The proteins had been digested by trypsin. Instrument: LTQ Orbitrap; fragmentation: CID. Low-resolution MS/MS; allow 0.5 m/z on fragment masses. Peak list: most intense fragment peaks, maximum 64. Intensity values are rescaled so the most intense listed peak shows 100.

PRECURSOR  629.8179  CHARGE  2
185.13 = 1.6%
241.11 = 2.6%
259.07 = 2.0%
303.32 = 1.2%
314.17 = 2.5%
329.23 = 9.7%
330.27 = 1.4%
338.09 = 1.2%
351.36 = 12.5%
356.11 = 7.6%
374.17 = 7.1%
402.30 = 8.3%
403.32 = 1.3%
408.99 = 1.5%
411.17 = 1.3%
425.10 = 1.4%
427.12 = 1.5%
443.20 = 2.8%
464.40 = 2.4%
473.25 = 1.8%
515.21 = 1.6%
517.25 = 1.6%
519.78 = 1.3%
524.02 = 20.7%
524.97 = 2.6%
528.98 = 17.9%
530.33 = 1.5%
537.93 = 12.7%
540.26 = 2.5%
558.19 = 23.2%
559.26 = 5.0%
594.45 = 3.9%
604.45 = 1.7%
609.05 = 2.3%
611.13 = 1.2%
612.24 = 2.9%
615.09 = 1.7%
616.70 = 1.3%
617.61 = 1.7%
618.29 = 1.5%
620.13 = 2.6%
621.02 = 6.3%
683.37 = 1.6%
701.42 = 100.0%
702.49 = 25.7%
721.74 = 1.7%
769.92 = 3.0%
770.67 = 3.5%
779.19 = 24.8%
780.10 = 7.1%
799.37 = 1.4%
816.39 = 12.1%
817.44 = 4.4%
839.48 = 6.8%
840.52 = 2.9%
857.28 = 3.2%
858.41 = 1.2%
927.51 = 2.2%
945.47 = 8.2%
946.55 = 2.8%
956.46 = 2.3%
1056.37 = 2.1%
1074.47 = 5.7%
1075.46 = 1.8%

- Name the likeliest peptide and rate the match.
  ALEEDPSDVKR
P(correct): 99%

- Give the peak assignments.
  y(3) at 402.30; y(4) at 517.25; y(6) at 701.42; y(6)^2 at 351.36; y(7) at 816.39; y(8) at 945.47; y(9) at 1074.47; y(9)^2 at 537.93; y(10)^2 at 594.45; b(3) at 314.17; b(4) at 443.20; b(5) at 558.19; b(8) at 857.28; b(9) at 956.46; y(8)-18 at 927.51; y(9)-18^2 at 528.98; b(5)-18 at 540.26; p-18^2 at 621.02; y(3) iso1 at 403.32; b(5) iso1 at 559.26; y(6) iso1 at 702.49; y(7) iso1 at 817.44; b(8) iso1 at 858.41; y(8) iso1 at 946.55; y(9) iso1 at 1075.46

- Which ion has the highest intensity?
  m/z 701.42 is assigned as y(6), that is, the last 6 residues (PSDVKR), charge 1+.

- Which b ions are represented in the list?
  b3, b4, b5, b8 and b9.

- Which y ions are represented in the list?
  y3, y4, y6, y7, y8, y9 and y10.